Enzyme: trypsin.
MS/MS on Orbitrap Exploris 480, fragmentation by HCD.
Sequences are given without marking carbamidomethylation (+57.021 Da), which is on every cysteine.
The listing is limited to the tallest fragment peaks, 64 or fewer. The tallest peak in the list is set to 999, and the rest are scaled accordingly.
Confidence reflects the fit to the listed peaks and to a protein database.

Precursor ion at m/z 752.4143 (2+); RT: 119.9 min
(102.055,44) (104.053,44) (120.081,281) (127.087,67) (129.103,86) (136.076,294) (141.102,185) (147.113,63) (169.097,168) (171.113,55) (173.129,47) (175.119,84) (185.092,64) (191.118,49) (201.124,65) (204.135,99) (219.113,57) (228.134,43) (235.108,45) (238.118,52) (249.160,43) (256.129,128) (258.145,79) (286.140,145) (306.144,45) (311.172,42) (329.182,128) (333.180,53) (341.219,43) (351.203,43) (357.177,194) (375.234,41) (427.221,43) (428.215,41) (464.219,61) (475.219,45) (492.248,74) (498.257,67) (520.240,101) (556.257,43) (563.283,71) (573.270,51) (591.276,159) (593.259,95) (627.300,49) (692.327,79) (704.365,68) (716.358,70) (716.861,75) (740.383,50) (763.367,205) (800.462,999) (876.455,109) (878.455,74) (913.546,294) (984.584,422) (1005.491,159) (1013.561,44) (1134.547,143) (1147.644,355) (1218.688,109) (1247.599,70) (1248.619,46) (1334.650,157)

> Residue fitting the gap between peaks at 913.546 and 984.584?
Peak-to-peak difference 71.038; matches alanine (A), residue mass 71.037.

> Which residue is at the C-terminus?
That is arginine (R).

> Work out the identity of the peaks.
immonium Y (136.08); internal GL (171.11); internal SL-CO (173.13); y1+ (175.12); internal SL (201.12); internal AY (235.11); a3+ (258.15); b3+ (286.14); internal AYA (306.14); a4+ (329.18); b4+ (357.18); y3+ (375.23); a5+ (492.25); b5+ (520.24); a6+ (563.28); b6-H2O+ (573.27); b6+ (591.28); b7+ (704.37); y7+ (800.46); y8+ (913.55); y9+ (984.58); y10+ (1147.64); y11+ (1218.69)

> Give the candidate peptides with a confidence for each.
N(+0.98)GLAYALPQSLSLR, 0.98

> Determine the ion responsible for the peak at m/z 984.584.
The ion y9+ accounts for m/z 984.584: the last 9 residues (ALPQSLSLR), charge 1+.

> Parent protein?
ATP-binding component of ABC transporter (qatV2, Q1MM00, Rhizobium johnstonii), residues 262 to 275; number of other genes with the same peptide: 9.

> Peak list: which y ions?
y1, y3, y7, y8, y9, y10 and y11.

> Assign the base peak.
m/z: 800.462 | Ion: y7+ | Description: the last 7 residues (PQSLSLR), charge 1+